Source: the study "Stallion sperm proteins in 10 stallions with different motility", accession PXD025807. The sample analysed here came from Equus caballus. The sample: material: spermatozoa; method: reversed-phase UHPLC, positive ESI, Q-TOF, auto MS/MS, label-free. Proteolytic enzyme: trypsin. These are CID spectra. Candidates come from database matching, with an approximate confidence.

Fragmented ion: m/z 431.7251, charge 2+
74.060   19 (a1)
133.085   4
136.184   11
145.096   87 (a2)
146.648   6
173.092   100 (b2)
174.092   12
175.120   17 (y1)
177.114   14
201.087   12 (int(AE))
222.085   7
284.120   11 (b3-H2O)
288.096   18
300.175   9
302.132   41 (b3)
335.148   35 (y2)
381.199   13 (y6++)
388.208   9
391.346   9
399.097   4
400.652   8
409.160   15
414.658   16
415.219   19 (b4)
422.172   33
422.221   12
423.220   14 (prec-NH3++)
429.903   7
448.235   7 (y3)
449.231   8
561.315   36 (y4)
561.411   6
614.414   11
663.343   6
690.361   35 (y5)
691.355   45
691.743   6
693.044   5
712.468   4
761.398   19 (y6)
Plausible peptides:
#1 TAELLC[Carbamidomethyl]R, firm, 99%
Formula: C35H63N11O12S
Calculated monoisotopic mass: 861.4378 Da
Precursor mass error: -2.5 ppm
Intensity explained: 62%
Bonds covered: 6 of 6
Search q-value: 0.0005
Protein match: glycerol kinase (GK2, F6UEE0)
Taxon: Equus caballus
Measured neutral mass: 861.436 Da